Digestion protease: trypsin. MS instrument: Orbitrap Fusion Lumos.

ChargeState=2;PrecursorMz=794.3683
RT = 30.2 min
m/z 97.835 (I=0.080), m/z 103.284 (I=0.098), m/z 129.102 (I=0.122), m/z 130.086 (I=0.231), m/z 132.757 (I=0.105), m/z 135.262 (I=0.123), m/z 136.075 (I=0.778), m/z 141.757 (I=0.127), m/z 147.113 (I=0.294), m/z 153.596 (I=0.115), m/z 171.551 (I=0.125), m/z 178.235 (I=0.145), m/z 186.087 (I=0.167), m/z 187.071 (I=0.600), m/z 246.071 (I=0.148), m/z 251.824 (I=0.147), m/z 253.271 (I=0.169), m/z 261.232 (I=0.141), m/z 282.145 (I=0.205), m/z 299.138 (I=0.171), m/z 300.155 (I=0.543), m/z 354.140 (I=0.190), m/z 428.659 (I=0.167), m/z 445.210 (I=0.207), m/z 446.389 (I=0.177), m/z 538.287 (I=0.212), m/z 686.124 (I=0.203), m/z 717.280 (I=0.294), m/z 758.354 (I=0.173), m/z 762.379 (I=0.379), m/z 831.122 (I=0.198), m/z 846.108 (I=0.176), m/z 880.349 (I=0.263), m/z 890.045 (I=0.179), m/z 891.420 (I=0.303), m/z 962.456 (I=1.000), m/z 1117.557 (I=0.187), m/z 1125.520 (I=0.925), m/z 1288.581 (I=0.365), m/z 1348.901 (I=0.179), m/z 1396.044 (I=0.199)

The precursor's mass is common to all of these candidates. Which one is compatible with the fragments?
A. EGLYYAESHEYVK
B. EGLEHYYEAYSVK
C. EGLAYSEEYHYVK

A, namely EGLYYAESHEYVK. Matching the b and y ions to the spectrum gives 9 for A, 4 for B and 4 for C.

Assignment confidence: very high
Marked peaks: y8 962.456, y9 1125.520, imm Y 136.075, b2 187.071, b3 300.155, y6 762.379, y10 1288.581, y7 891.420, y1 147.113, y1-NH3 130.086, y4 538.287, b4-H2O 445.210, b3-H2O 282.145, int ESH 354.140, y1-H2O 129.102